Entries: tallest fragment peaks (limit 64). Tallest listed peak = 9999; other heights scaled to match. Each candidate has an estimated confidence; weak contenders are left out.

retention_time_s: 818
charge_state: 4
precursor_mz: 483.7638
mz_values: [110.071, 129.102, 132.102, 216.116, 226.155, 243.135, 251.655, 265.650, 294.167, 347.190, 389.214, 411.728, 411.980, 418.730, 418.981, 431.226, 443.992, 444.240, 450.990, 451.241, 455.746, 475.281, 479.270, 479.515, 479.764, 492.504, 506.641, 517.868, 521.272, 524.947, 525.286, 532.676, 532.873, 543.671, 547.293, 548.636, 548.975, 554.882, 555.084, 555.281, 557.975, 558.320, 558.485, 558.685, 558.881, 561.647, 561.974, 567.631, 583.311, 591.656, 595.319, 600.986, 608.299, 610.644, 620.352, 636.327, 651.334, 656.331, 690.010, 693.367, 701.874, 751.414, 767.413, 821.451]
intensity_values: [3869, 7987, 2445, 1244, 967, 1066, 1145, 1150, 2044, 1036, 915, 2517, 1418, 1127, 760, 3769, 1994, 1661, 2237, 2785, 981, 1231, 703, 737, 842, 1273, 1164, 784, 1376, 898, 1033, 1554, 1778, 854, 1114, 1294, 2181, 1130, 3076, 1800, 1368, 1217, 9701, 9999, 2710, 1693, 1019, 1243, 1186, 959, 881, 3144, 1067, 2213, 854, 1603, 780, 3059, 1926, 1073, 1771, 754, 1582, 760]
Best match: RHHVYKKTDHRNVEL - confident, 99%
Precursor error: +1.2 ppm
Matched intensity: 30%
Bonds covered: 10 of 14
Observed mass: 1931.026 Da
Order not shown by the fragments: R1-H2, T8-D9, H10-N12
Peak annotations: 110.071 [immonium H] | 431.226 [b3] | 600.986 [b14+++] | 132.102 [y1] | 294.167 [b2] | 701.874 [y11++] | 767.413 [y6] | 557.975 [b13+++] | 216.116 [b3++] | 475.281 [b7++] | 583.311 [b9++] | 265.650 [b4++] | 547.293 [y9-H2O++] | 693.367 [b5] | 243.135 [y2-H2O] | 525.286 [b12+++ 13C] | 389.214 [b9+++] | 524.947 [b12+++] | 620.352 [y10++] | 479.764 [precursor-NH3++++ 13C] | 821.451 [b6] | 751.414 [y12++] | 479.515 [precursor-NH3++++] | 479.270 [precursor-H2O++++]

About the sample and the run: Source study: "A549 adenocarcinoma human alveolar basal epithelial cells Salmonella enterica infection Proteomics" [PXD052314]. The study covers Escherichia coli and Homo sapiens. A549 cells infected with Salmonella enterica; MAPP proteasome-peptide isolation, proteasome pull-down and whole-cell extract; trypsin digestion for shotgun; label-free LC-MS/MS on Orbitrap Exploris 480. Recorded for this sample: strain: A549; material: cells. These are peptides measured without any protease digest. Instrument used: Orbitrap Exploris 480. Fragmentation used: HCD.